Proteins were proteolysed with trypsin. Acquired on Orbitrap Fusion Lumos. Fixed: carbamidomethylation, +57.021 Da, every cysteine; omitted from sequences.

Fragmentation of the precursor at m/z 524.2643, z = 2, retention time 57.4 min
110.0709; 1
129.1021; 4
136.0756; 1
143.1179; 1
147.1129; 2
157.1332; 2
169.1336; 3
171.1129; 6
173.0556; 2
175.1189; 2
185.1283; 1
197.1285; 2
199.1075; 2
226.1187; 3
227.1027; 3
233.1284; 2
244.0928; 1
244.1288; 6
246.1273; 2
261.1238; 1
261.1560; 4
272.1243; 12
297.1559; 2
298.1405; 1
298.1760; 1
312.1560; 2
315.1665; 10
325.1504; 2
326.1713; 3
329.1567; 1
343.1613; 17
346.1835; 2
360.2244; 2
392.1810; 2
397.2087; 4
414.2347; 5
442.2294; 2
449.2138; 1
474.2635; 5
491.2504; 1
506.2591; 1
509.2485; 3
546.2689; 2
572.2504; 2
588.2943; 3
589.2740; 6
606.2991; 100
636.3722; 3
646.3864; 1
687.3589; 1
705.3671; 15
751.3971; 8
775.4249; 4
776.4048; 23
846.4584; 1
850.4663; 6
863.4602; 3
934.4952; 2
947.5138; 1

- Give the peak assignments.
  606.30	y6
776.40	y8
343.16	b4
705.37	y7
272.12	b3
315.17	a4
244.13	a3
589.27	y6-NH3
171.11	int VA
414.23	a5
169.13	int VP-CO
509.25	y5
442.23	b5
346.18	y4
175.12	y1
325.15	b4-H2O
197.13	int VP
173.06	b2
233.13	int PY-CO
136.08	Imm-Y
143.12	int VA-CO
329.16	y4-NH3
261.12	int PY

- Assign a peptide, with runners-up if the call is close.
  1. N(deam)GVAVPYGGGR [98%]

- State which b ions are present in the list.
  b2, b3, b4 and b5.

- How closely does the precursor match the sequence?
  The calculated m/z equals 524.2645; accordingly, the error equals -0.4 ppm.

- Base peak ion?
  The signal at m/z 606.2991 corresponds to y6, namely the last 6 residues (PYGGGR), charge 1+.